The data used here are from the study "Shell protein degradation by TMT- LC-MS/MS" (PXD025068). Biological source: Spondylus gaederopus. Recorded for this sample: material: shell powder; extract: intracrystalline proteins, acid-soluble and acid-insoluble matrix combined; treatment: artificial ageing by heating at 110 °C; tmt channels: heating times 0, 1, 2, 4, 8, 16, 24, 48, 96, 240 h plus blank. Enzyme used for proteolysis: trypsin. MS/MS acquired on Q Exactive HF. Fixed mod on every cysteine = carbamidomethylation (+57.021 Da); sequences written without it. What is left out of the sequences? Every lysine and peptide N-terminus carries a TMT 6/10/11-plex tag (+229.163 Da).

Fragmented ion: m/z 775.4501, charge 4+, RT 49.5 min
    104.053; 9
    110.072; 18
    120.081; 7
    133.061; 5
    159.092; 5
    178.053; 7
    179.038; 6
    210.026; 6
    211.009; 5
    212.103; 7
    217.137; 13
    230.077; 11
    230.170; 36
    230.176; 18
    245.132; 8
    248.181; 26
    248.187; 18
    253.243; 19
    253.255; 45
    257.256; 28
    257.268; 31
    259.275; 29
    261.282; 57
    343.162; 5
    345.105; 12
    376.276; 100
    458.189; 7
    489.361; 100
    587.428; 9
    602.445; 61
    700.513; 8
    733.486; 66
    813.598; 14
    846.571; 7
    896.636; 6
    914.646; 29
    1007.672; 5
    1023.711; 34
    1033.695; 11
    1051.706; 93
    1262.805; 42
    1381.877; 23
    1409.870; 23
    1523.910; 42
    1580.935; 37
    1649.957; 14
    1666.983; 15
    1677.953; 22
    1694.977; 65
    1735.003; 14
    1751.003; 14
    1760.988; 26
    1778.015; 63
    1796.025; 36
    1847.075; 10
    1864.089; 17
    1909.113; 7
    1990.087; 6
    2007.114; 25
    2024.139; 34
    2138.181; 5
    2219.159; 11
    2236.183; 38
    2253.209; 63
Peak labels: 376.276 y1 +K | 489.361 y2 +I | 602.445 y3 +L | 733.486 y4 +M | 846.571 y5 +I | 587.428 b1 +K | 700.513 b2 +I | 813.598 b3 +I | 914.646 b4 +T | 1051.706 b5 +H | 1262.805 b7 +PN | 1409.870 b8 +F | 1523.910 b9 +N | 1580.935 b10 +G | 1694.977 b11 +N | 1796.025 b12 +T | 1909.113 b13 +L | 2024.139 b14 +D | 2138.181 b15 +N | 2253.209 b16 +D | 896.636 b4-H2O | 1033.695 b5-H2O | 1677.953 b11-NH3 | 1778.015 b12-H2O | 2007.114 b14-NH3 | 2236.183 b16-NH3 | 1023.711 a5 | 1381.877 a8 | 1666.983 a11 | 212.103 internal PN | 217.137 internal IM-CO | 230.077 internal DN | 245.132 internal IM | 343.162 internal LDN | 345.105 internal DND | 458.189 internal LDND | 104.053 Imm-M | 110.072 Imm-H | 120.081 Imm-F | 230.170 whole tag
Proposed peptides:
1. KIITHPNFNGNTLDNDIMLIK (firm)
Modified residues: only the fixed ones
Elemental formula: C131[13C]12H235N32[15N]3O38S
Precursor mass error: +4.7 ppm
Matched intensity: 74%
Backbone bonds with an ion: 19 of 20
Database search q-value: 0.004